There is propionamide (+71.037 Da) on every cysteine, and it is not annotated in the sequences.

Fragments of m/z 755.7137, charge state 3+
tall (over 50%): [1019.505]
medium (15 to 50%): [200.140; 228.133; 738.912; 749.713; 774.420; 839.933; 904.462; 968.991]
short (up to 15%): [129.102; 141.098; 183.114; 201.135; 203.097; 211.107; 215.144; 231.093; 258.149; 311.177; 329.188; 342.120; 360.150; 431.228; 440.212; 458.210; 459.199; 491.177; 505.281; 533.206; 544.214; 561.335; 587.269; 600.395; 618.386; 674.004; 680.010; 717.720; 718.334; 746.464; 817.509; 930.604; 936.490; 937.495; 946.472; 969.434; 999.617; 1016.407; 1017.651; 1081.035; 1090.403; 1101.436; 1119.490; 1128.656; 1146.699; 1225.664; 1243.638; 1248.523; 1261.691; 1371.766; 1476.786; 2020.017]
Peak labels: 129.102 = y1-H2O, 200.140 = a2, 211.107 = b2-NH3, 228.133 = b2, 258.149 = y2-H2O, 311.177 = b3-H2O, 329.188 = b3, 440.212 = b4-H2O, 587.269 = b5, 618.386 = y5, 680.010 = y18³⁺, 738.912 = y13²⁺, 746.464 = y6, 749.713 = prec-H2O³⁺, 774.420 = y14²⁺, 817.509 = y7, 839.933 = y15²⁺, 904.462 = y16²⁺, 930.604 = y8, 968.991 = y17²⁺, 999.617 = y9-H2O, 1017.651 = y9, 1019.505 = y18²⁺, 1101.436 = b10-H2O, 1128.656 = y10-H2O, 1248.523 = b11, 1261.691 = y11, 1371.766 = y12-H2O, 1476.786 = y13, 2020.017 = y18-H2O
Peptide call: NLTEEMASQDESIAKLTKEK
Chance of being right: 50%
Other candidates: NLTEEMASQDESLAKLTKEK (prob. 50%)
Mass alone cannot separate the I and L versions.

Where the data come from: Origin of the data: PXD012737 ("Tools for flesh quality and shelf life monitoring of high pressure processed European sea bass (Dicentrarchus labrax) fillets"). The biological material was derived from Dicentrarchus labrax. Experimental condition: run type: pooled QC. Digested with trypsin. The instrument used was TripleTOF 5600.